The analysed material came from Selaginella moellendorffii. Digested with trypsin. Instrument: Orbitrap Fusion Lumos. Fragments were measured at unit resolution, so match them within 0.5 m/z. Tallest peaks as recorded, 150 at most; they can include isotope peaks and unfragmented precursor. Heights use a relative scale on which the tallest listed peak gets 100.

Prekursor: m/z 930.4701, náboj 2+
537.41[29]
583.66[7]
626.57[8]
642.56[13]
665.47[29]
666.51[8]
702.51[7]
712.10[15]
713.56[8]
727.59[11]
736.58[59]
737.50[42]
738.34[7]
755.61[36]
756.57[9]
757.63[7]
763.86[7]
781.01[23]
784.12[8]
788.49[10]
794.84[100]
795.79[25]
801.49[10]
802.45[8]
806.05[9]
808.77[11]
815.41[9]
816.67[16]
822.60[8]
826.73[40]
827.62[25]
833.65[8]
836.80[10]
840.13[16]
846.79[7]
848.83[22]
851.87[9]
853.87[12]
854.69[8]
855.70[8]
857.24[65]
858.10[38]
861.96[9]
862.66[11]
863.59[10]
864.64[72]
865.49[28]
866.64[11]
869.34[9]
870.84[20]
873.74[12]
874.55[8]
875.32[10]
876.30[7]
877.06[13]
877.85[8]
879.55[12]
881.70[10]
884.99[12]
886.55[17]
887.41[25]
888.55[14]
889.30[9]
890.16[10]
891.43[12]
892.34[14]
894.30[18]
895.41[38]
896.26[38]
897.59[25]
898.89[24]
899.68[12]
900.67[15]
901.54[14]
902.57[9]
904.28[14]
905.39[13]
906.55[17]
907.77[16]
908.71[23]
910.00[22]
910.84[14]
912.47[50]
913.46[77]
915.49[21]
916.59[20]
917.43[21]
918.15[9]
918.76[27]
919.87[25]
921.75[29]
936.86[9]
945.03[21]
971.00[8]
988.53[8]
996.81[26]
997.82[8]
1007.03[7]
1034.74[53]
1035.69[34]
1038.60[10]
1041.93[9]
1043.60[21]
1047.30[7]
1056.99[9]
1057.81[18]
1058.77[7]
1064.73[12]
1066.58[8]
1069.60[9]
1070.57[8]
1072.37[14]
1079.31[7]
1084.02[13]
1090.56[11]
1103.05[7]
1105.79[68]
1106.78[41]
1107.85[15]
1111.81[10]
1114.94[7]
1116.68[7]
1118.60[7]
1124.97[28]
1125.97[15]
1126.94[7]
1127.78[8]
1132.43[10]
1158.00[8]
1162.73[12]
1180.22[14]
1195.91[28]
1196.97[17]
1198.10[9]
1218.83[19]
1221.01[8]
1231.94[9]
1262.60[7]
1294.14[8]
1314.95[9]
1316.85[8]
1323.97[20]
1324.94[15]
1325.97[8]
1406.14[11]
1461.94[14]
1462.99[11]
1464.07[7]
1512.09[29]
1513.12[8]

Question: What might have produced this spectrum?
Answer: AEVVGGEIAVAQAQGMSSR
Est. probability: 99%
Also possible: none close

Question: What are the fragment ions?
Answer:
ion	m/z
y5	537.41
b7	642.56
y6	665.47
y6 isotope	666.51
a8	727.59
y7	736.58
b8	755.61
b8 isotope	756.57
b9	826.73
b9 isotope	827.62
y8	864.64
y8 isotope	865.49
y18^2+	895.41
precursor-H2O^2+	921.75
b11	996.81
b11 isotope	997.82
y10	1034.74
y10 isotope	1035.69
y11	1105.79
y11 isotope	1106.78
b13	1195.91
b13 isotope	1196.97
y12	1218.83
b14	1323.97
b14 isotope	1324.94
y15	1461.94
y15 isotope	1462.99
b16	1512.09
b16 isotope	1513.12

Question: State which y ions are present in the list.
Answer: y5, y6, y7, y8, y10, y11, y12, y15 and y18.

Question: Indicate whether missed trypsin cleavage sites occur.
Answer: No, none.